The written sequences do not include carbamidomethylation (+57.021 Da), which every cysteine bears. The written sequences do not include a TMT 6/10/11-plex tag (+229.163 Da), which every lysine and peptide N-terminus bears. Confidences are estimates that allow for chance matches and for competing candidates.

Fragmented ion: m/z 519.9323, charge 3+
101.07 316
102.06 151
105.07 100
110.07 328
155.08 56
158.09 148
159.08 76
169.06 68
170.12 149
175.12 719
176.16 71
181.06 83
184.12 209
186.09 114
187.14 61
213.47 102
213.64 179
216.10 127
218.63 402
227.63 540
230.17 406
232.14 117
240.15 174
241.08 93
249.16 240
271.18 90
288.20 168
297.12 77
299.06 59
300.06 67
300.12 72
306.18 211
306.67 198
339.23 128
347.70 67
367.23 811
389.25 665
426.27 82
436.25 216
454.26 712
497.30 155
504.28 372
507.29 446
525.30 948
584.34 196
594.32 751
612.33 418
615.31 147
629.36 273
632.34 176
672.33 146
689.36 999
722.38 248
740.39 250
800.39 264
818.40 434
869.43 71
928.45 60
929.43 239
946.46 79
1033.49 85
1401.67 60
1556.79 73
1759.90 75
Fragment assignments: 175.12 = y(1) +R, 288.20 = y(2) +I, 389.25 = y(3) +T, 504.28 = y(4) +D, 632.34 = y(5) +Q, 689.36 = y(6) +G, 818.40 = y(7) +E, 946.46 = y(8) +Q, 1033.49 = y(9) +S, 367.23 = b(1) +H, 184.12 = b(1) 2+, 454.26 = b(2) +S, 227.63 = b(2) 2+, 525.30 = b(3) +A, 612.33 = b(4) +S, 306.67 = b(4) 2+, 740.39 = b(5) +Q, 869.43 = b(6) +E, 158.09 = y(1)-NH3, 271.18 = y(2)-NH3, 615.31 = y(5)-NH3, 672.33 = y(6)-NH3, 800.39 = y(7)-H2O, 928.45 = y(8)-H2O, 929.43 = y(8)-NH3, 436.25 = b(2)-H2O, 218.63 = b(2)-H2O 2+, 507.29 = b(3)-H2O, 594.32 = b(4)-H2O, 722.38 = b(5)-H2O, 339.23 = a(1), 426.27 = a(2), 497.30 = a(3), 584.34 = a(4), 159.08 = internal SA, 186.09 = internal GQ, 216.10 = internal SQ, 101.07 = imm. Q, 102.06 = imm. E, 110.07 = imm. H, 230.17 = whole tag
Peptide: HSASQEGQDTIR
Match confidence: confident
Modified residues: only the fixed ones; Chemical formula: C60[13C]4H105N20[15N]O24; Precursor mass error: +0.3 ppm; Intensity explained: 84%; Bond coverage: 11 of 11; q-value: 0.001; From protein: Filaggrin (FLG, P20930); Protein's organism: Homo sapiens

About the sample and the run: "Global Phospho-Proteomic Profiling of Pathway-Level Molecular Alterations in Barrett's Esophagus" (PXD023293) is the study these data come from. The sample analysed here came from Homo sapiens. Proteins were proteolysed with trypsin. The spectra were recorded on Q Exactive HF-X. Peaks come from MaxQuant's processed lists, in which most multiply charged fragments are given as 1+.